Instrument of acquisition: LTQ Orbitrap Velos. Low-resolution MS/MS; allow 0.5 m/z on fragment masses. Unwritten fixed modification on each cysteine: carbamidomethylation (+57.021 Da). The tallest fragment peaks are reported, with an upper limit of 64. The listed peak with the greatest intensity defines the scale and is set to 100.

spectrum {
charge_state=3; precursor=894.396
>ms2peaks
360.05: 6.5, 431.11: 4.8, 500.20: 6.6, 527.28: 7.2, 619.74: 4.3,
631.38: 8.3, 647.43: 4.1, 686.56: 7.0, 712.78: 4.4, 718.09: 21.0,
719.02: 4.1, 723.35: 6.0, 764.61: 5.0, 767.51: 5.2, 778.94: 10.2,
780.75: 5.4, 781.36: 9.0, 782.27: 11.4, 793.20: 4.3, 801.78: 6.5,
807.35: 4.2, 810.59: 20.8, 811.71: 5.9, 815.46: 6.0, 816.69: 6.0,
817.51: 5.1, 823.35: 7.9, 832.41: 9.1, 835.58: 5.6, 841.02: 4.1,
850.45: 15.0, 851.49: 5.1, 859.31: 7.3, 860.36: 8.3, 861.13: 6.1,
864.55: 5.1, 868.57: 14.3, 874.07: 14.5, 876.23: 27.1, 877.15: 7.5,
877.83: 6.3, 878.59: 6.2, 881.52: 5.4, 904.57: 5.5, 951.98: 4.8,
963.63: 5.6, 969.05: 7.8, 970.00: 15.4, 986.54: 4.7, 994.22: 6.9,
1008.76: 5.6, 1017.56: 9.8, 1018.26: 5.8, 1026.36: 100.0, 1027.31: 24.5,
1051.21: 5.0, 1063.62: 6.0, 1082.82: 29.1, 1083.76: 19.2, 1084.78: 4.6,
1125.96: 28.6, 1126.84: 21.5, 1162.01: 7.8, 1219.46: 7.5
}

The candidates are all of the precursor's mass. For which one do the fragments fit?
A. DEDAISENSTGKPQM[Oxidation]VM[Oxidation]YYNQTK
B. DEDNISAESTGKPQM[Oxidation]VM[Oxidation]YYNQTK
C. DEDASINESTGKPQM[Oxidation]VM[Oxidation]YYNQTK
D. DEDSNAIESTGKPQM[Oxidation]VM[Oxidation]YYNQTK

C, sequence DEDASINESTGKPQM[Oxidation]VM[Oxidation]YYNQTK. Count the b and y ions that match: 16 for A, 13 for B, 18 for C and 13 for D.

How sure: 0.98
Fragment annotation:
y17 2+: 1026.36
y18 2+: 1082.82
y19 2+: 1125.96
y11 2+: 718.09
y13 2+ or b15 2+: 810.59
y12 2+: 782.27
b6: 631.38
b16 2+: 860.36
y16 2+: 969.05
b5-H2O: 500.20
b3: 360.05
y15 2+: 904.57
b4: 431.11